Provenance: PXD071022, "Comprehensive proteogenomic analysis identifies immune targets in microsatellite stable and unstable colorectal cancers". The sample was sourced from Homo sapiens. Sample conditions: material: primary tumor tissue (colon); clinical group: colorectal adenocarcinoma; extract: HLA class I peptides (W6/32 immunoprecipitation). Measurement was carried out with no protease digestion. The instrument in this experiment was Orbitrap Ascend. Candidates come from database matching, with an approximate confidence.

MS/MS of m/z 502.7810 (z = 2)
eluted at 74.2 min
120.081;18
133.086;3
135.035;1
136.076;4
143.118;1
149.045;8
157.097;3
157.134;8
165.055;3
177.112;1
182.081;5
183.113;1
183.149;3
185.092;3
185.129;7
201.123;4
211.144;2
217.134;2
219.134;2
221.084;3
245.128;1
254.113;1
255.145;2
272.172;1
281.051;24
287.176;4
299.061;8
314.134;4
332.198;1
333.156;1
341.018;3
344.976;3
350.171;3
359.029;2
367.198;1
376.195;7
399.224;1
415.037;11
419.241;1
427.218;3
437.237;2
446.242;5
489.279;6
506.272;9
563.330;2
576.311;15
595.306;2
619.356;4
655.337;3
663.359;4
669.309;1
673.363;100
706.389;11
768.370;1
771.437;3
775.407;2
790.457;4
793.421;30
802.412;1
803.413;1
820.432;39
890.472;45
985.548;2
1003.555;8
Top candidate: IAFPSIGSGR
Confidence: 0.99
Chemical formula: C45H73N13O13
Precursor mass error: +2.4 ppm
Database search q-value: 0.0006
Protein: Core histone macro-H2A.1 (MACROH2A1, O75367)
Position in protein: 306-315
Observed mass: 1003.547 Da
Residues whose order the peaks leave open: G7-R10
What each peak is: 120.08: immonium F; 157.10: int(PS-CO); 157.13: a2; 183.11: int(SI-H2O); 185.09: int(PS); 185.13: b2; 201.12: int(SI); 217.13: int(FP-CO); 245.13: int(FP); 332.20: b3; 376.20: y4; 437.24: y9-H2O²⁺; 446.24: y9²⁺; 489.28: y5; 576.31: y6; 673.36: y7; 803.41: y8-NH3; 820.43: y8